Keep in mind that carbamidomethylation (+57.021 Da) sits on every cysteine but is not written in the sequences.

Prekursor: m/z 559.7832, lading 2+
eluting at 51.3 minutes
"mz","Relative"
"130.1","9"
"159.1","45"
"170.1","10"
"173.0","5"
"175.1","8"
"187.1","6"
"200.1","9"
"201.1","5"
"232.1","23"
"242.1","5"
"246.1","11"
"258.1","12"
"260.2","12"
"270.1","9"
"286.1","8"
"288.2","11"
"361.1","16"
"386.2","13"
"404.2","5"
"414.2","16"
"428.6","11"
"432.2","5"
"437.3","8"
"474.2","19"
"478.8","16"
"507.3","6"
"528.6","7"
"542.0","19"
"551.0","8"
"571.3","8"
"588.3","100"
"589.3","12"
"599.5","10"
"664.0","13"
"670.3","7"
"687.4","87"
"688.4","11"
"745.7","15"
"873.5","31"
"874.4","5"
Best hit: SGTWVNLEGR (confidence 0.99)
Molecular formula: C48H75N15O16; Backbone bonds with an ion: 7 of 9; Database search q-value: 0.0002; Precursor neutral mass: 1117.552 Da; Order not shown by the fragments: S1-T3
Annotated peaks:
159.1: imm. W
175.1: y1
232.1: y2
246.1: b3
361.1: y3
404.2: a4
414.2: b4-18
432.2: b4
437.3: y7^2
474.2: y4
478.8: y8-18^2
507.3: y9-18^2
551.0: precursor-18^2
571.3: y5-17
588.3: y5
589.3: y5+i
670.3: y6-17
687.4: y6
688.4: y6+i
873.5: y7
874.4: y7+i

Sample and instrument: Species in the dataset: Rhizobium sp. Leaf68 and Sphingomonas sp. Leaf257. Digested with trypsin. Instrument used: Orbitrap Fusion. Fragmentation used: HCD. The fragment scans are low resolution (about ±0.5 m/z).